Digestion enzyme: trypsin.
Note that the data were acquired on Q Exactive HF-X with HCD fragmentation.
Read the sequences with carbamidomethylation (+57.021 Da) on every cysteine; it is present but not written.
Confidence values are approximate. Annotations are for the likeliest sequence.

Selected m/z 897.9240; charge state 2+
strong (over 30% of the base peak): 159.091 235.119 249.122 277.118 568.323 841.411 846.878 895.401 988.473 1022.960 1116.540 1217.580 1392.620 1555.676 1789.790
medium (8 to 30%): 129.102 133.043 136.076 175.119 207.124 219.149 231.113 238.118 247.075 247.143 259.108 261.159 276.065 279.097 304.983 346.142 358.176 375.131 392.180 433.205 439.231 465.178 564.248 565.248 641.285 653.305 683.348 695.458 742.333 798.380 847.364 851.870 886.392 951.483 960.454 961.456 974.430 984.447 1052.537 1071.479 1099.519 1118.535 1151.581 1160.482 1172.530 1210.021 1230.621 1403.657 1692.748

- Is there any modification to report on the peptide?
  No reportable modification.

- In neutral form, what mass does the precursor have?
  1793.833 Da; that is (m/z − 1.00728) times 2.

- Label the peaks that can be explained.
  y(9) 1116.540; y(10) 1217.580; immonium W 159.091; y(8) 988.473; y(7) 841.411; b(2) 279.097; y(6) 742.333; y(1) 175.119; immonium Y 136.076; y(3) 439.231; b(3) 392.180; y(11) 1403.657; y(9)-NH3 1099.519; y(5) 641.285

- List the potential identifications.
  YDIWTQFVTSDYTR
Reliability: confident, 99%

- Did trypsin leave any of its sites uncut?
  The peptide contains none.

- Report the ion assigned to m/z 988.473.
  Peak m/z 988.473 -> y(8): the last 8 residues (FVTSDYTR), charge 1+.

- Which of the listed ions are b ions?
  b2 and b3.

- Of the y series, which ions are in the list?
  y1, y3, y5, y6, y7, y8, y9, y10 and y11.